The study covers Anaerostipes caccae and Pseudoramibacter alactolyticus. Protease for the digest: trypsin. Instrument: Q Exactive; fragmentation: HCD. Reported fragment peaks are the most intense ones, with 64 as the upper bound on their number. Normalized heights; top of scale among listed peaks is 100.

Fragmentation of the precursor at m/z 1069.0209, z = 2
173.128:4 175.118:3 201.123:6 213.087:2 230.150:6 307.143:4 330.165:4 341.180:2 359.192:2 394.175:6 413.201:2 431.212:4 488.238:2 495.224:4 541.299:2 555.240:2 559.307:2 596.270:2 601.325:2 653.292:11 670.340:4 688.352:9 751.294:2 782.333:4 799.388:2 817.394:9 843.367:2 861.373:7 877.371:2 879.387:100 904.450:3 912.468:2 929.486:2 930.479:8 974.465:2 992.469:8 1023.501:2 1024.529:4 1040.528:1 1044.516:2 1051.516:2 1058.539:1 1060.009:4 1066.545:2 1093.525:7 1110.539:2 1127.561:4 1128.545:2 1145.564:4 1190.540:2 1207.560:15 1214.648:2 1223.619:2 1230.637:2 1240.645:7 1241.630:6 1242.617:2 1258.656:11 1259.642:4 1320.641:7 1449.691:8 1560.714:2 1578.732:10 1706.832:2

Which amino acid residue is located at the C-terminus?
It is lysine (K).

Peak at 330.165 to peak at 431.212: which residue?
The peaks are 101.047 apart, matching threonine (T) with residue mass 101.048.

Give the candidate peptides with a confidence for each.
SLETKEEINTIPEGTTSC[Carbamidomethyl]K - 99%

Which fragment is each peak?
307.143 = y2+ | 394.175 = y3+ | 495.224 = y4+ | 596.270 = y5+ | 653.292 = y6+ | 782.333 = y7+ | 879.387 = y8+ | 992.469 = y9+ | 1093.525 = y10+ | 1207.560 = y11+ | 1320.641 = y12+ | 1449.691 = y13+ | 1578.732 = y14+ | 1706.832 = y15+ | 904.450 = y16++ | 201.123 = b2+ | 330.165 = b3+ | 431.212 = b4+ | 559.307 = b5+ | 688.352 = b6+ | 817.394 = b7+ | 930.479 = b8+ | 1044.516 = b9+ | 1145.564 = b10+ | 1258.656 = b11+ | 861.373 = y8-H2O+ | 974.465 = y9-H2O+ | 1190.540 = y11-NH3+ | 1560.714 = y14-H2O+ | 413.201 = b4-H2O+ | 541.299 = b5-H2O+ | 670.340 = b6-H2O+ | 799.388 = b7-H2O+ | 912.468 = b8-H2O+ | 1127.561 = b10-H2O+ | 1128.545 = b10-NH3+ | 1240.645 = b11-H2O+ | 1241.630 = b11-NH3+ | 173.128 = a2+ | 1060.009 = precursor-H2O++ | 230.150 = internal TK | 341.180 = internal ETK-H2O | 359.192 = internal ETK | 488.238 = internal ETKE

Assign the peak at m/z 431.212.
The peak at m/z 431.212 is b4+: the first 4 residues (SLET), charge 1+.

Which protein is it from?
Pyruvate:ferredoxin oxidoreductase (nifJ, E6MEU9, Pseudoramibacter alactolyticus), residues 407 to 425.

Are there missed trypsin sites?
1 missed, following K5.

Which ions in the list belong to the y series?
y2, y3, y4, y5, y6, y7, y8, y9, y10, y11, y12, y13, y14, y15 and y16.